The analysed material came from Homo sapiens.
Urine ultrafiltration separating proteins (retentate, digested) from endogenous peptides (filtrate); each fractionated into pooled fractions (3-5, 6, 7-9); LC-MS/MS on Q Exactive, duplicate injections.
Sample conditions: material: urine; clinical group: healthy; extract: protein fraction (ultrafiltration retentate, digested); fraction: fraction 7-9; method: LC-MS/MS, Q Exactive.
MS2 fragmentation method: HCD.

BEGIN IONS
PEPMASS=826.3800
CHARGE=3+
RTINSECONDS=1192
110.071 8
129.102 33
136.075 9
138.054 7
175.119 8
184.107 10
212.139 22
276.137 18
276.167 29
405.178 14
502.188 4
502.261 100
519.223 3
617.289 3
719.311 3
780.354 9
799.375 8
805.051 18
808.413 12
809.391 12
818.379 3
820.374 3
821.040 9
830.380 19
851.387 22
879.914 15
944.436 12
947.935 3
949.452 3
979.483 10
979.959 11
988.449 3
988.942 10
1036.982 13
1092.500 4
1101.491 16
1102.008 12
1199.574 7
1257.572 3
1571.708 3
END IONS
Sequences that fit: {"M(ox)KENAEVGTTSNGYKAYDPETR": "almost certain"}
Precursor mass error: +0.2 ppm; Share of listed intensity explained: 74%; Observed mass: 2476.118 Da; Residues the ladder does not order: M1-K2, G8-N12, G13-Y14
Peak labels:
| m/z | ion |
|---|---|
| 136.075 | imm Y |
| 175.119 | y1 |
| 212.139 | b2-CH4SO |
| 276.137 | b2 |
| 276.167 | y2 |
| 405.178 | b3 |
| 502.188 | b4-NH3 |
| 502.261 | y4 |
| 519.223 | b4 |
| 617.289 | y5 |
| 719.311 | b6 |
| 780.354 | y6 |
| 805.051 | parent-CH4SO³⁺ |
| 818.379 | b7 |
| 820.374 | parent-H2O³⁺ |
| 830.380 | y15²⁺ |
| 851.387 | y7 |
| 879.914 | y16²⁺ |
| 944.436 | y17²⁺ |
| 979.483 | y8 |
| 979.959 | y18²⁺ |
| 988.449 | b18²⁺ |
| 1036.982 | b19²⁺ |
| 1092.500 | b20-H2O²⁺ |
| 1101.491 | b20²⁺ |
| 1199.574 | y10 |